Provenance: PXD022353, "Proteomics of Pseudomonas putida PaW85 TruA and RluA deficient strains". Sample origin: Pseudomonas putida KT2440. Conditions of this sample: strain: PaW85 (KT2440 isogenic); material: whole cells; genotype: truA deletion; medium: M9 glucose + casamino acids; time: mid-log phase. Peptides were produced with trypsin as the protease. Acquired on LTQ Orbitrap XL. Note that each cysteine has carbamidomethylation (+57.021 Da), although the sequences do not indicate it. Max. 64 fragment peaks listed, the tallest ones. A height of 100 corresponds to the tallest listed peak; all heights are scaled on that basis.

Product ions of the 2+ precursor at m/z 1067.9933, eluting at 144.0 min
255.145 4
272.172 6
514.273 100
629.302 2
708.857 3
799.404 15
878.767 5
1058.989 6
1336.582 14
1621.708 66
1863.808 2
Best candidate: SMEEIEQFRADVAN[+0.9840]GANPR
Reliability: good
Modifications: deamidation on N14
Formula: C88H139N27O33S
Explained intensity: 98%
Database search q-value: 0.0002
Species: Pseudomonas putida
Ion assignments: 255.145 [y2-NH3] | 272.172 [y2] | 514.273 [y5] | 629.302 [y6] | 708.857 [y13^2] | 799.404 [y8] | 1058.989 [parent-H2O^2] | 1336.582 [b11] | 1621.708 [b14] | 1863.808 [b17]